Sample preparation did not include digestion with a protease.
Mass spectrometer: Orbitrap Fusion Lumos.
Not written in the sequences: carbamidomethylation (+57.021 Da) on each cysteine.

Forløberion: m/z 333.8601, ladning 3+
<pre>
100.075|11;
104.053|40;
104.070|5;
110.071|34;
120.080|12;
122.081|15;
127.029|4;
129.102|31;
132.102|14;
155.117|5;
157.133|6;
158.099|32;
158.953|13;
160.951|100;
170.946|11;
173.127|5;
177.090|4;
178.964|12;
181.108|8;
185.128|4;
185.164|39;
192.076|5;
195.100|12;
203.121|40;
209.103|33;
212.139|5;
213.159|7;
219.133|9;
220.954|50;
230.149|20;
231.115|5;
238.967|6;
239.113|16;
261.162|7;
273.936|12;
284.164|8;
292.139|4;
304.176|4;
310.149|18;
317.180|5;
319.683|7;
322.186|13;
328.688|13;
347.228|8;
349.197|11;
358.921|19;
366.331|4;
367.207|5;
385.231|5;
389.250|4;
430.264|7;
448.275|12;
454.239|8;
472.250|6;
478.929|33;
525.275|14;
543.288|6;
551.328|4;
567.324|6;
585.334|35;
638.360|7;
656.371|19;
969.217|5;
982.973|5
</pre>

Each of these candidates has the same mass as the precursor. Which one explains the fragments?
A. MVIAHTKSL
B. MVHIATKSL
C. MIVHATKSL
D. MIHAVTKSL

Best fit: A

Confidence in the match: 99%
Assigned peaks:
132.102	y(1)
219.133	y(2)
347.228	y(3)
448.275	y(4)
585.334	y(5)
656.371	y(6)
328.688	y(6)++
385.231	y(7)++
231.115	b(2)
430.264	y(4)-H2O
567.324	y(5)-H2O
284.164	y(5)-H2O++
638.360	y(6)-H2O
319.683	y(6)-H2O++
203.121	a(2)
292.139	internal AHT-H2O
310.149	internal AHT
317.180	internal TKS
322.186	internal IAH
349.197	internal HTK-H2O
367.207	internal HTK
454.239	internal HTKS
104.053	imm. M
110.071	imm. H